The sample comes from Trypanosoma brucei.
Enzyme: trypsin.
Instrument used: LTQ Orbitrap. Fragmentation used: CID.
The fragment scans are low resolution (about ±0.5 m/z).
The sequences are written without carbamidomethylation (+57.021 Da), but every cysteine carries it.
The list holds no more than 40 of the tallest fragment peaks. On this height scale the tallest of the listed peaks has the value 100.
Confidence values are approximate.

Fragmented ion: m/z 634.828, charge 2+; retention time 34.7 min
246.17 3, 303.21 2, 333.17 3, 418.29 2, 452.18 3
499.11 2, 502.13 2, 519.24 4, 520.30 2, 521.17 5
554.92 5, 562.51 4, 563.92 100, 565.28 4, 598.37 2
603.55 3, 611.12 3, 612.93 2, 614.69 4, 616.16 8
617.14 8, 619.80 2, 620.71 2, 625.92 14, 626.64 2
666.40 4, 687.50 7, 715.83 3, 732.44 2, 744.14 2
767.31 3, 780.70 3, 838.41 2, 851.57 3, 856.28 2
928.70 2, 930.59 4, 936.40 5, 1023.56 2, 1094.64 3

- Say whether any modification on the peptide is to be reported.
  No.

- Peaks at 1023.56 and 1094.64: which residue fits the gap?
  Observed difference: 71.08. Matching residue: alanine (A). Residue mass: 71.04.

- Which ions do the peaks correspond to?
  y2 246.17, y3 333.17, y4 519.24, y5 666.40, y6 767.31, y7 930.59, y9++ 563.92, b6 603.55, b8 936.40, b9 1023.56, b10 1094.64, b7-H2O 732.44, p-H2O++ 625.92, y4 13C 520.30

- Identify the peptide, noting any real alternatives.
  AAPVYTFWSAR
Assignment confidence: confident, 99%
Other possibilities: -

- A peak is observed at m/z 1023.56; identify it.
  For m/z 1023.56, the assignment is b9: the first 9 residues (AAPVYTFWS), charge 1+.

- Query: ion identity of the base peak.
  m/z 563.92 represents y9++, namely the last 9 residues (PVYTFWSAR), charge 2+.